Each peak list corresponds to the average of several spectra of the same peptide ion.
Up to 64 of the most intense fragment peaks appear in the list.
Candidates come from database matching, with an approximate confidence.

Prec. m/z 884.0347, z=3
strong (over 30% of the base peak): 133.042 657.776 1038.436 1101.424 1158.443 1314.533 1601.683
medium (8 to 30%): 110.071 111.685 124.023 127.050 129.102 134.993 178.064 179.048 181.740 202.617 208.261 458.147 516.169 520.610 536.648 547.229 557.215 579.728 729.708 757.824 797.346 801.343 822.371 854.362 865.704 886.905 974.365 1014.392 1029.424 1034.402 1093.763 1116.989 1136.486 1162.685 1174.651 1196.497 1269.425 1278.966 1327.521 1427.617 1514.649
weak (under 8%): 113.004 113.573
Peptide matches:
* GGGSC[Carbamidomethyl]GVGSC[Carbamidomethyl]GISSLGVGSC[Carbamidomethyl]GSSC[Carbamidomethyl]RKC[Carbamidomethyl] [good]
Bond coverage: 12 of 26; Organism: Homo sapiens; Order not fixed by the main ion series: G1-S4, C5-V7, G8-I12, G16-V17, S22-K26
Fragment assignments: Imm-C(cam) at 133.042; y1 at 179.048; b6-H2O at 458.147; b7-H2O at 557.215; y10++ at 579.728; y12++ at 657.776; y14++ at 757.824; y6 at 797.346; y15++ at 801.343; y7 at 854.362; y8 at 1014.392; y20-H2O++ at 1029.424; y20++ at 1038.436; y9 at 1101.424; y10 at 1158.443; y23++ at 1196.497; y12 at 1314.533; y13 at 1427.617; y14 at 1514.649; y15 at 1601.683

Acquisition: The biological source of the sample is Homo sapiens. The spectra were recorded with HCD fragmentation.